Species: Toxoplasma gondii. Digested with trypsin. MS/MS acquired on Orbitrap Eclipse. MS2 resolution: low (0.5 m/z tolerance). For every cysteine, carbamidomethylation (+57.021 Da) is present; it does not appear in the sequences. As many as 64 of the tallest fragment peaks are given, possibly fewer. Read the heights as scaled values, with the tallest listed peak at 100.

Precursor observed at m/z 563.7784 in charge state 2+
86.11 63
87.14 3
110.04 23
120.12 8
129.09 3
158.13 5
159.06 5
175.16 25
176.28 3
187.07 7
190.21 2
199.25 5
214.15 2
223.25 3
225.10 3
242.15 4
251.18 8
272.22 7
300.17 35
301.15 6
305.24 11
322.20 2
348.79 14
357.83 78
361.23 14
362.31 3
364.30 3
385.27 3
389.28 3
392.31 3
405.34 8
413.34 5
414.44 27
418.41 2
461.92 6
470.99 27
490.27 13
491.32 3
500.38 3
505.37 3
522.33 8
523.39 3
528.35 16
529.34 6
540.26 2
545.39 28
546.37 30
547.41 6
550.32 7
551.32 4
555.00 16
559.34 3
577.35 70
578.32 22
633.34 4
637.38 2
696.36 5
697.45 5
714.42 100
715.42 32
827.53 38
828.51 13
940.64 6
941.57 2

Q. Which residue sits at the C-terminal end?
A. Arginine (R)

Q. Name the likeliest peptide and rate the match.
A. ADILHSEGER [99%]

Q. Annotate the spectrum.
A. immonium L/I 86.11 | immonium H 110.04 | y1-NH3 158.13 | a2 159.06 | y1 175.16 | b2 187.07 | a3 272.22 | b3 300.17 | y6-H2O(2+) 348.79 | y6(2+) 357.83 | y3 361.23 | y3+i 362.31 | a4 385.27 | b4 413.34 | y7(2+) 414.44 | y8(2+) 470.99 | y4 490.27 | y4+i 491.32 | a5 522.33 | y9(2+) 528.35 | b5 550.32 | p-H2O(2+) 555.00 | y5-H2O 559.34 | y5 577.35 | y5+i 578.32 | b6 637.38 | y6-H2O 696.36 | y6 714.42 | y6+i 715.42 | y7 827.53 | y7+i 828.51 | y8 940.64 | y8+i 941.57

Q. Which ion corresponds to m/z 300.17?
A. The ion at m/z 300.17 is b3, corresponding to the first 3 residues (ADI), charge 1+.

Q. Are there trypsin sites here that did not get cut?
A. Zero.

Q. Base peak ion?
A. m/z 714.42 is due to y6, that is, the last 6 residues (HSEGER), charge 1+.